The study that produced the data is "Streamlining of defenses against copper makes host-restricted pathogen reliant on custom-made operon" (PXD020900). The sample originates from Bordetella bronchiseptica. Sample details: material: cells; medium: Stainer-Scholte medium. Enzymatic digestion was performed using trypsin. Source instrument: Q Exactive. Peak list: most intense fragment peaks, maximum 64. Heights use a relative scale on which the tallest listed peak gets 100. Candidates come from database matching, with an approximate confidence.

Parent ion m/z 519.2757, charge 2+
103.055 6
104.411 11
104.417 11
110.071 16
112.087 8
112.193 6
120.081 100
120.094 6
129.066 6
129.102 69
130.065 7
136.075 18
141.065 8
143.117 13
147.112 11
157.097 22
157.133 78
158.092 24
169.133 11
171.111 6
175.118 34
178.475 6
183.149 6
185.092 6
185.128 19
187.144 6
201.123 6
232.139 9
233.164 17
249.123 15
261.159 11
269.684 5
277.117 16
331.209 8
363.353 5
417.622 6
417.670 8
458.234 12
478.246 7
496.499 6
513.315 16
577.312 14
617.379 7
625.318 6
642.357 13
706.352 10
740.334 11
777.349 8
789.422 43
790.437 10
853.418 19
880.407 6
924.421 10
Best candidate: AIFEVM[Oxidation]GVR
Match confidence: firm, 99%
Theoretical neutral mass: 1036.5376 Da
Precursor mass error: -0.7 ppm
Cleavages seen: 6 of 8
Order not shown by the fragments: A1-I2, G7-V8
Peak labels:
- 120.08: imm F
- 157.13: a2
- 789.42: y7-64
- 175.12: y1
- 158.09: y1-17
- 853.42: y7
- 185.13: b2
- 513.32: y5-64
- 577.31: y5
- 642.36: y6-64
- 706.35: y6
- 112.09: imm R-17
- 331.21: y3
- 478.25: y4